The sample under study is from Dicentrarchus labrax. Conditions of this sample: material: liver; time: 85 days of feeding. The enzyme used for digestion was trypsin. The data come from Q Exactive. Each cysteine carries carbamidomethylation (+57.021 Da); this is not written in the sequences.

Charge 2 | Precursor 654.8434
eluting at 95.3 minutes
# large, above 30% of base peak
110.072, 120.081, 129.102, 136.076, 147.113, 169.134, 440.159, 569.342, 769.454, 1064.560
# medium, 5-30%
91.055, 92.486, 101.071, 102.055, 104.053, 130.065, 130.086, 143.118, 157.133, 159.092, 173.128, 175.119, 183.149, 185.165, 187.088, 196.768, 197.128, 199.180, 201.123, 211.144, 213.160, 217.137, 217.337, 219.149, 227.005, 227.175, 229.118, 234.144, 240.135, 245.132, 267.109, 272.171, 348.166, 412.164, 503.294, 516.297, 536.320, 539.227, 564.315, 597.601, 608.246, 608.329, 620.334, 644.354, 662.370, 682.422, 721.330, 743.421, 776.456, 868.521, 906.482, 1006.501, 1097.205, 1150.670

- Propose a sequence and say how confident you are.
  LMGTYVQLMPR (near certain, 99%)

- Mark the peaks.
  {"immonium Y": 136.08, "y(9)": 1064.56, "a(2)": 217.14, "immonium Q": 101.07, "y(1)": 175.12, "y(6)": 743.42, "y(5)": 644.35, "y(2)": 272.17, "immonium M": 104.05, "b(2)": 245.13, "y(4)": 516.30, "b(8)": 906.48}